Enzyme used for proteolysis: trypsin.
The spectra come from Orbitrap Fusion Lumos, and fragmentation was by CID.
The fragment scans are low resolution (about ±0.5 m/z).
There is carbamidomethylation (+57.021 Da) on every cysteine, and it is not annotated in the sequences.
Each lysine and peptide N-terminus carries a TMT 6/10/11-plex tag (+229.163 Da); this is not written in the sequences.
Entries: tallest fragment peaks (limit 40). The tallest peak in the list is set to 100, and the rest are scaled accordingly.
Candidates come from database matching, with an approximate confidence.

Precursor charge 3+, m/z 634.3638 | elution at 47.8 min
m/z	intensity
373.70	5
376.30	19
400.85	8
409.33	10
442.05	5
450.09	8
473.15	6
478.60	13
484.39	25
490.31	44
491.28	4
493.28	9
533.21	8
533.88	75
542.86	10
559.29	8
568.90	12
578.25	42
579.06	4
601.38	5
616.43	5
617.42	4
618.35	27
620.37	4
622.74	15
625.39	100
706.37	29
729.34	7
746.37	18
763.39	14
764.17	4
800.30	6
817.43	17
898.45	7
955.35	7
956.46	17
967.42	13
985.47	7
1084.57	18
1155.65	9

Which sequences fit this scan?
ESLPELSVAQQNK
Probability correct: 99%

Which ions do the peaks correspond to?
ion	m/z
b8-18^2	533.88
y2	490.31
b9^2	578.25
b11^2	706.37
y3	618.35
b7-18^2	484.39
y1	376.30
y4	746.37
b8	1084.57
y5	817.43
b7-18	967.42
b8^2	542.86
y5^2	409.33
b7^2 or y7-18^2	493.28
b9	1155.65
b3	559.29
b6	898.45
b7	985.47
y4-17	729.34
y3-17	601.38
y4^2	373.70
y2 isotope	491.28

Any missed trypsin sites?
There are none.

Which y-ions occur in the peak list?
y1, y2, y3, y4 and y5.